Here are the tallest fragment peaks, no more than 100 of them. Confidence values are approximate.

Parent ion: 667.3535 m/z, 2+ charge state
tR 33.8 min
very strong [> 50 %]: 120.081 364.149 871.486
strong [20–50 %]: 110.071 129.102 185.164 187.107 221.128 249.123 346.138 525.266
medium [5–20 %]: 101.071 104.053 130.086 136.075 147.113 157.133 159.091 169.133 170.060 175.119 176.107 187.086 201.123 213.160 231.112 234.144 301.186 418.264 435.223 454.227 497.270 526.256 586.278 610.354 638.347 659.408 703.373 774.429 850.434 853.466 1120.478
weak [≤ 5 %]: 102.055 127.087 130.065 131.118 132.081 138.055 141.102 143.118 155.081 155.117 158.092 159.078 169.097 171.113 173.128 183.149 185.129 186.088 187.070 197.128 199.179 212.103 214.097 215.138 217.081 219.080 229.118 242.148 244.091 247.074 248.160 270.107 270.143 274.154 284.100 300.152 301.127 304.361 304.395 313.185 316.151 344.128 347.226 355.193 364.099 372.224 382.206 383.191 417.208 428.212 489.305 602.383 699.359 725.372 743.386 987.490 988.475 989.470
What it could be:
#1 YADIPN[+0.9840]GLAALSK (possible, 50%)
#2 YADIPN[+0.9840]GLAAISK (possible, 50%)
Ion assignments for the first candidate: [(871.486, "y9"), (129.102, "y1-H2O"), (147.113, "y1"), (136.075, "imm Y"), (659.408, "y7"), (130.086, "y1-NH3"), (774.429, "y8"), (234.144, "y2"), (853.466, "y9-H2O"), (418.264, "y4"), (987.490, "b10"), (347.226, "y3"), (489.305, "y5"), (602.383, "y6")]

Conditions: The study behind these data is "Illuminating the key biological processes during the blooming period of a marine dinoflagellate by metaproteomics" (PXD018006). The origin of the sample is Prorocentrum donghaiense. Experimental condition: material: cells (field phytoplankton); setting: coastal sea, dinoflagellate bloom area; extract: tryptic peptides, high-pH reversed-phase fraction. The digestion used trypsin. Data were collected with HCD fragmentation on Q Exactive HF.